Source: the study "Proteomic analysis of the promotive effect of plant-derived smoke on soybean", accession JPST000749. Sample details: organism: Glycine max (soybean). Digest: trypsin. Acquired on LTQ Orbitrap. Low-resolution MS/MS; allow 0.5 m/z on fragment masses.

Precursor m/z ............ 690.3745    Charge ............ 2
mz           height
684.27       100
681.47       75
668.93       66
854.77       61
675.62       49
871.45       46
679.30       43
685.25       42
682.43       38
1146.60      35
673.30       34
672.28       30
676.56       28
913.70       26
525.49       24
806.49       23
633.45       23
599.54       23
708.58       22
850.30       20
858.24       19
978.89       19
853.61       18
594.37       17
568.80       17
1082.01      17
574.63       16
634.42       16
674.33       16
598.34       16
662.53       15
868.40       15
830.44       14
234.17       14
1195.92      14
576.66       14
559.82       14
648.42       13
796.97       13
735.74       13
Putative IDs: {"DVTDYIVNIISK": 0.90}
PTMs: none; Calculated mass: 1378.7344 Da; Matched intensity: 21%; Cleavages seen: 4 of 11; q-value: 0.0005; Order not shown by the fragments: D1-Y5, N8-I10, S11-K12
What each peak is:
234.17: y2
673.30: y6
594.37: b5
806.49: b7
1146.60: b10
574.63: y5 or y10-18^2
681.47: prec-18^2
674.33: y6 isotope